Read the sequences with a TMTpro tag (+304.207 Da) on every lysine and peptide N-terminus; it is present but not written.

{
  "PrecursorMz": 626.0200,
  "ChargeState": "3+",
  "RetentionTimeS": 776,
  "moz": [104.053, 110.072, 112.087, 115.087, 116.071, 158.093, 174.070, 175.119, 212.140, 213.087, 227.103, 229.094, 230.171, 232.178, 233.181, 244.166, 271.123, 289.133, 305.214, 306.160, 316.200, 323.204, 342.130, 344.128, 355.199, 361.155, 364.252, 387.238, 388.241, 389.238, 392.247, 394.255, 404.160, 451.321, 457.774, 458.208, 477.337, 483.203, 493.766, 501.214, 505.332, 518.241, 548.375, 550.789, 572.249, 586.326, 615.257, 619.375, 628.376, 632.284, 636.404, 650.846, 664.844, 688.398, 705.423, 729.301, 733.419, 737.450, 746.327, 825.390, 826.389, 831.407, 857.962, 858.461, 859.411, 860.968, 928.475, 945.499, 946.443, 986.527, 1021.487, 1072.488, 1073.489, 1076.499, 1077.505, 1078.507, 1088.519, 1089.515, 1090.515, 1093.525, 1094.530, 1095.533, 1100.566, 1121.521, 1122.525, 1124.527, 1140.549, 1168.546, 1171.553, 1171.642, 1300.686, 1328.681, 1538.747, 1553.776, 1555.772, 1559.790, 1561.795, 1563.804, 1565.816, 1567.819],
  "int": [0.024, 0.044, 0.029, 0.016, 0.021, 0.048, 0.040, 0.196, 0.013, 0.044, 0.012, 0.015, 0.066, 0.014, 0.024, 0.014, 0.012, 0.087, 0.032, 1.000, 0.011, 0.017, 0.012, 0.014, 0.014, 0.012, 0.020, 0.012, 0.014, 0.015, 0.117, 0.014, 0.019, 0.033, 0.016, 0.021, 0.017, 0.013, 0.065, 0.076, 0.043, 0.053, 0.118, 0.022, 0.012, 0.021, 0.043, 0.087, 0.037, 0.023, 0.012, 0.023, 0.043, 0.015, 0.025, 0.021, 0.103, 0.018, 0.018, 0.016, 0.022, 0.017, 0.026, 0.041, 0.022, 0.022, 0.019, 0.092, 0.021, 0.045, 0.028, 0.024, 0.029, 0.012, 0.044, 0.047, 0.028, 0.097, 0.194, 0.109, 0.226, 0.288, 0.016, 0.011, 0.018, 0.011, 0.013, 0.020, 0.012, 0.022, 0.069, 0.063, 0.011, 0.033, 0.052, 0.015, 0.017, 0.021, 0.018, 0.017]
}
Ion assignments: 451.321 -> y1 +K; 548.375 -> y2 +P; 392.247 -> b1 +S; 323.204 -> b3++ +PR; 986.527 -> b6 +PED; 493.766 -> b6++; 1100.566 -> b7 +N; 550.789 -> b7++; 1328.681 -> b9 +VE; 664.844 -> b9++; 628.376 -> b3-NH3; 364.252 -> a1; 1300.686 -> a9; 112.087 -> imm. R-NH3; 305.214 -> tag ion
Interpretation: SPRPEDNVEPK, probability 90%
Monoisotopic mass: 1875.0347 Da | Matched intensity: 15% | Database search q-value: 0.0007 | Protein: Protein Shroom2 (Shroom2, A2ALU4) | Position in protein: 285-295
Another precursor seems to contribute: SINNPDMR (2+), giving 175.119 -> y1; 306.160 -> y2; 505.332 -> b2; 518.241 -> y4; 619.375 -> b3; 632.284 -> y5; 733.419 -> b4; 746.327 -> y6; 859.411 -> y7; 945.499 -> b6

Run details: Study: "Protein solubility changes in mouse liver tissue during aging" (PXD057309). Sample: Mus musculus. Conditions of this sample: run type: fraction series; material: liver; fraction: 22. The proteins were cleaved with trypsin. Fragmentation by HCD; spectra measured on Orbitrap Exploris 480.